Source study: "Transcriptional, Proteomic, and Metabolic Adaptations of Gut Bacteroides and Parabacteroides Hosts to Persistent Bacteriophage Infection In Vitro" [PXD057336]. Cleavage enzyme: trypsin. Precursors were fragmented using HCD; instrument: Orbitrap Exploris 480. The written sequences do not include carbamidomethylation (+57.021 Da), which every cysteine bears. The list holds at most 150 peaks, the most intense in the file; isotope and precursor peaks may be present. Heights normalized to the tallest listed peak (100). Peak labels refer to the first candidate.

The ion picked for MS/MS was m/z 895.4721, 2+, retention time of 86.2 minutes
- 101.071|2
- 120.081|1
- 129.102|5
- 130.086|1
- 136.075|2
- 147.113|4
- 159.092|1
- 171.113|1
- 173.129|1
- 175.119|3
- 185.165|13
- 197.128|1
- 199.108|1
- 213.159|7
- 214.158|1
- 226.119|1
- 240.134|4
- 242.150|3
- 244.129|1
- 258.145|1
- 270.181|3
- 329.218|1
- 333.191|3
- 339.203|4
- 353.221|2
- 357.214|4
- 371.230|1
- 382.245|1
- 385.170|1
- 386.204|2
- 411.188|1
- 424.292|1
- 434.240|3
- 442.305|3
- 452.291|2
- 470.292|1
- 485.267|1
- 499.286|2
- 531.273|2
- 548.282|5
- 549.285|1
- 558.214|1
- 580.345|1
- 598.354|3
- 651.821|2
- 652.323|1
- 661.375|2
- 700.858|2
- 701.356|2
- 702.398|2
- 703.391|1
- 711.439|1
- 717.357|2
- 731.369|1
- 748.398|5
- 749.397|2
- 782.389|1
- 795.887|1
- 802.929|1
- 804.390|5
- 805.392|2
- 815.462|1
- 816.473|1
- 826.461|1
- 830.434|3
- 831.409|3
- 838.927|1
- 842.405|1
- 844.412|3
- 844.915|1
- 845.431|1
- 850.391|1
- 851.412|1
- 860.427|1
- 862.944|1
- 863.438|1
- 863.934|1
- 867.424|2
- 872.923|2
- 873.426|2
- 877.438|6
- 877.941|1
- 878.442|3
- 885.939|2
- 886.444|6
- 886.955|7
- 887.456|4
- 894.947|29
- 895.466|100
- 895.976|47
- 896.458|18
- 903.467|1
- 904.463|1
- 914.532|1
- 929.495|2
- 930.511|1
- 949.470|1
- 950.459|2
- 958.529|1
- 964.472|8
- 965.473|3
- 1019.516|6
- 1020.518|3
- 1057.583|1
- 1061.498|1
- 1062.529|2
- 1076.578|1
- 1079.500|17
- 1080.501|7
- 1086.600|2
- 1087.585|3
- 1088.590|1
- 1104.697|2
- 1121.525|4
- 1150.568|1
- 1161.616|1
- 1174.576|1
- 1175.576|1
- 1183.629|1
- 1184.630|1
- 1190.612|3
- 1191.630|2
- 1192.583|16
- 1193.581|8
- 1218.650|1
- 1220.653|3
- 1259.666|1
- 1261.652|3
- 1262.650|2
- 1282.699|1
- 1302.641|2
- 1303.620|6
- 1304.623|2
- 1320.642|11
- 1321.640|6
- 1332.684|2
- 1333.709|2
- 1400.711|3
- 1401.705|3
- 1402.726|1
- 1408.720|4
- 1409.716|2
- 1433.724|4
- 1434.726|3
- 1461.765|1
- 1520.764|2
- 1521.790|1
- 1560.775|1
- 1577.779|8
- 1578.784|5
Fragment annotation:
* 101.071 = imm Q
* 129.102 = y1-H2O
* 130.086 = y1-NH3
* 147.113 = y1
* 159.092 = imm W
* 185.165 = a2
* 213.159 = b2
* 226.119 = int(VGS-H2O)
* 240.134 = int(GSL-H2O)
* 242.150 = int(LQ)
* 244.129 = int(VGS)
* 258.145 = int(GSL)
* 270.181 = b3
* 329.218 = a4
* 333.191 = y2
* 339.203 = b4-H2O
* 357.214 = b4
* 386.204 = int(GSLQ)
* 434.240 = y3
* 442.305 = a5
* 452.291 = b5-H2O
* 470.292 = b5
* 548.282 = y4
* 549.285 = y4 M+1
* 580.345 = b6-H2O
* 598.354 = b6
* 651.821 = y11-H2O++
* 652.323 = y11-H2O++ M+1
* 711.439 = b7
* 731.369 = y6-NH3
* 748.398 = y6
* 749.397 = y6 M+1
* 826.461 = b8
* 838.927 = y15++
* 877.438 = y7
* 878.442 = y7 M+1
* 895.466 = precursor++
* 895.976 = precursor++ M+1
* 964.472 = y8
* 965.473 = y8 M+1
* 1061.498 = y9-H2O
* 1079.500 = y9
* 1080.501 = y9 M+1
* 1174.576 = y10-H2O
* 1175.576 = y10-H2O M+1
* 1192.583 = y10
* 1193.581 = y10 M+1
* 1302.641 = y11-H2O
* 1303.620 = y11-NH3
* 1304.623 = y11-NH3 M+1
* 1320.642 = y11
* 1321.640 = y11 M+1
* 1433.724 = y12
* 1434.726 = y12 M+1
* 1520.764 = y13
* 1577.779 = y14
* 1578.784 = y14 M+1
Top candidate: LVGSLQLDSESINTWK, 99%
Mods: none; Backbone bonds with an ion: 14 of 15; Residues whose order the peaks leave open: S11-I12